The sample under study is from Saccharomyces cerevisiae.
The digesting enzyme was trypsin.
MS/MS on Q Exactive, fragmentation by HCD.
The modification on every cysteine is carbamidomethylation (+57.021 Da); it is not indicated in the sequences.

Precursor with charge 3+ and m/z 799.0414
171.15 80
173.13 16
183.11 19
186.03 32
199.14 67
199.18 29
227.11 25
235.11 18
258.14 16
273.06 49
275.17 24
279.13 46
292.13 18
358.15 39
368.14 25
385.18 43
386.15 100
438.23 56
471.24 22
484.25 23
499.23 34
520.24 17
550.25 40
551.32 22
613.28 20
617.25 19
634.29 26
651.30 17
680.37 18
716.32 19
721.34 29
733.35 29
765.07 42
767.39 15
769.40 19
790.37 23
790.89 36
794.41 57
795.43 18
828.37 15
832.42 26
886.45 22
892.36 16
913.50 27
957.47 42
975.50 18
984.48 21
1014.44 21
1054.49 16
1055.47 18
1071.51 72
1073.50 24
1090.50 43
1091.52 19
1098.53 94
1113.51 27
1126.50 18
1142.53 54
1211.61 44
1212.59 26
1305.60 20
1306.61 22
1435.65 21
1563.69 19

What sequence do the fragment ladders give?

The precursor ion (m/z 799.0414, charge 3+) has a neutral mass of 2394.102 Da.

y ions in order from the C-terminus, measured from water plus a proton (19.018):
y2 275.17: +256.15 = a gap that may be K + Q (this step gives no order)
y3 438.23: +163.06 = Y
y4 551.32: +113.09 = L/I
y5 680.37: +129.05 = E
y6 794.41: +114.04 = N
y7 957.47: +163.06 = Y
y8 1071.51: +114.04 = N
y9 1142.53: +71.02 = A
y10 1305.60: +163.07 = Y
y12 1563.69: +258.09 = a mass that would fit E + E
Between the last y ion and the whole peptide (MH+): 831.42 = a gap that this step does not resolve

From the N-terminus, the b series, with one proton (1.007) as its origin:
b2 199.14: +198.13 = a mass that would fit V + V
b ion 733.35: +534.21 = a gap that this step does not resolve
b ion 832.42: +99.07 = V
b ion 1090.50: +258.08 = a mass that would fit E + E

Reading, N- to C-terminus: {198.13}{534.21}V{258.08}YANYNELY{256.15} (unresolved stretches are given as masses). L stands for leucine or isoleucine, which have the same mass.

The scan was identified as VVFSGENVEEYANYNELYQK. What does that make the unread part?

VV accounts for the 198.13 gap (calc. 198.137).
FSGEN accounts for the 534.21 gap (calc. 534.207).
EE accounts for the 258.08 gap (calc. 258.085).
QK accounts for the 256.15 gap (calc. 256.154).
Whole peptide: calculated 2394.102 Da, measured 2394.102.

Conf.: 0.99
Peaks accounted for: y2 = 275.17; y3 = 438.23; y4 = 551.32; y5 = 680.37; y6 = 794.41; y7 = 957.47; y8 = 1071.51; y9 = 1142.53; y10 = 1305.60; y12 = 1563.69; b2 = 199.14; b7 = 733.35; b8 = 832.42; b10 = 1090.50; y2-NH3 = 258.14; y8-NH3 = 1054.49; b7-NH3 = 716.32; b12-H2O = 1306.61; a2 = 171.15; internal FSG = 292.13